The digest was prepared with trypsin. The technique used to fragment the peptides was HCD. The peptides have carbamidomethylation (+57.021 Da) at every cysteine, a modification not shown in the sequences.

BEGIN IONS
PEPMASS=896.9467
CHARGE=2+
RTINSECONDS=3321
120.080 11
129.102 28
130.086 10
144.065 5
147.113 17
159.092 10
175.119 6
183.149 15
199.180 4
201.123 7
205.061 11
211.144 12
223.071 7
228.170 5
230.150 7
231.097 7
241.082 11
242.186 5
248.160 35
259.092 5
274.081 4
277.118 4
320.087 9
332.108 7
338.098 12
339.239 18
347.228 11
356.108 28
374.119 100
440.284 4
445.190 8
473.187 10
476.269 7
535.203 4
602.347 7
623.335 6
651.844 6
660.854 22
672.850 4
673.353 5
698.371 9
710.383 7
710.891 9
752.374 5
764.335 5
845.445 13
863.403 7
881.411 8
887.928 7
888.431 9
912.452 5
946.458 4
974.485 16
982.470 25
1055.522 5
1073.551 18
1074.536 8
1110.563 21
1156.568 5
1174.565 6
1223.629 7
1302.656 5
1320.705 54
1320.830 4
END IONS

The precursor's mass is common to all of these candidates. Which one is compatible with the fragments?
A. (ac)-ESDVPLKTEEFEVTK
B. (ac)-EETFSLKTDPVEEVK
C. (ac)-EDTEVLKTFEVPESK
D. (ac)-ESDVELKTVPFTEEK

A, peptide (ac)-ESDVPLKTEEFEVTK. In terms of matched b and y ions, the counts are 17 for A, 1 for B, 1 for C and 7 for D.

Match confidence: 99%
Assigned peaks:
F immonium	120.080
y1-H2O	129.102
y1-NH3	130.086
a1	144.065
y1	147.113
int(PL-CO)	183.149
int(VT)	201.123
int(PL)	211.144
y2-H2O	230.150
a2	231.097
b2-H2O	241.082
int(LK)	242.186
y2	248.160
b2	259.092
int(EF)	277.118
int(PLK)	339.239
y3	347.228
b3-H2O	356.108
b3	374.119
int(PLKT)	440.284
a4	445.190
b4	473.187
y4	476.269
int(EEFE)	535.203
y5	623.335
y11-H2O^2+	651.844
y11^2+	660.854
int(PLKTEE)	698.371
y12^2+	710.383
y12^2+ isotope	710.891
y6	752.374
y7-H2O	863.403
y7	881.411
precursor-H2O^2+	887.928
precursor-NH3^2+	888.431
b8	912.452
y8	982.470
y9	1110.563
y10	1223.629
y11	1320.705